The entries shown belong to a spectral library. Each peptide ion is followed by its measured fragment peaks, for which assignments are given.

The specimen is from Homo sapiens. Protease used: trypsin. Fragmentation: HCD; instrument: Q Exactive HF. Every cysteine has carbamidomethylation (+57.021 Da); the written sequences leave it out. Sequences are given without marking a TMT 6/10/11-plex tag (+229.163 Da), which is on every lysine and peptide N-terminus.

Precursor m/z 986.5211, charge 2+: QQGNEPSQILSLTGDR
133.065 ... 156
138.055 ... 253
158.092 ... 114 y1-17
173.150 ... 214
175.119 ... 654 y1
186.153 ... 152
202.119 ... 84
209.269 ... 181
230.170 ... 1000 tag ion
230.177 ... 265
247.197 ... 129
295.140 ... 148 PSQ-18 internal
313.151 ... 241 PSQ internal
330.233 ... 339 a1
358.228 ... 572 b1
376.275 ... 104
386.258 ... 138
448.215 ... 104 y4
457.297 ... 490
458.293 ... 130 a2
486.287 ... 248 b2
528.370 ... 140
543.309 ... 117 b3
556.368 ... 551
648.331 ... 100 y6
657.352 ... 464 b4
669.452 ... 171
738.474 ... 99
758.399 ... 228 a5
761.414 ... 109 y7
786.394 ... 608 b5
978.011 ... 95 precursor-17^2
1098.539 ... 228 b8
1186.642 ... 413 y11
1487.754 ... 134
1614.808 ... 87 y15
1800.897 ... 88
1814.906 ... 100
1817.912 ... 179
1818.912 ... 273
Chance of being right: 0.99

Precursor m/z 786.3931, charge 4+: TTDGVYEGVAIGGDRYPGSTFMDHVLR
110.072 ... 274 imm(H)
119.049 ... 69
120.081 ... 152 imm(F)
136.076 ... 964 imm(Y)
157.097 ... 62 GV internal
157.134 ... 82 AI-28 internal
175.119 ... 266 y1
185.127 ... 62 AI internal
209.140 ... 74 HV-28 internal
230.170 ... 120 tag ion
230.177 ... 78
237.135 ... 95 HV internal
265.118 ... 81 YE-28 internal
288.203 ... 67 y2
293.113 ... 197 YE internal
331.218 ... 64 b1
350.135 ... 105 YEG internal
369.152 ... 82
524.331 ... 729 y4
547.293 ... 408 b3
604.314 ... 582 b4
639.357 ... 89 y5
675.388 ... 410 a5
703.382 ... 1000 b5
770.397 ... 80 y6
789.894 ... 65 y13^2
790.396 ... 89 y13^2+i
866.446 ... 294 b6
904.431 ... 146 y16^2
904.931 ... 195 y16^2+i
960.973 ... 58 y17^2
961.473 ... 102 y17^2+i
995.489 ... 105 b7
996.492 ... 157 y18^2
1052.510 ... 374 b8
1075.038 ... 78
1259.621 ... 151 y11
1284.532 ... 104
1468.653 ... 71
1469.656 ... 72
Chance of being right: 0.99

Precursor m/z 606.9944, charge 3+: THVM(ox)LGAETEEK
110.072 ... 420 imm(H)
173.150 ... 104
220.645 ... 132
230.170 ... 1000 tag ion
230.177 ... 413
234.642 ... 140 b2^2
273.212 ... 97
279.134 ... 106
284.176 ... 392 b3^2
303.223 ... 122 a1
325.695 ... 150
331.217 ... 158 b1
357.694 ... 677 b4^2
368.240 ... 105
376.276 ... 558 y1
384.297 ... 134
410.747 ... 107
440.282 ... 117 a2
442.747 ... 209 b6^2
468.277 ... 938 b2
491.351 ... 233
492.266 ... 142
492.355 ... 748
505.318 ... 386 y2
507.366 ... 196
567.345 ... 260 b3
584.374 ... 94
591.366 ... 92
615.333 ... 116
634.361 ... 165 y3
650.382 ... 96 b4-64
707.356 ... 114
726.438 ... 148
735.408 ... 259 y4
755.389 ... 187
773.400 ... 209
864.451 ... 118 y5
871.486 ... 100
992.510 ... 92 y7
1055.610 ... 378
Chance of being right: 0.99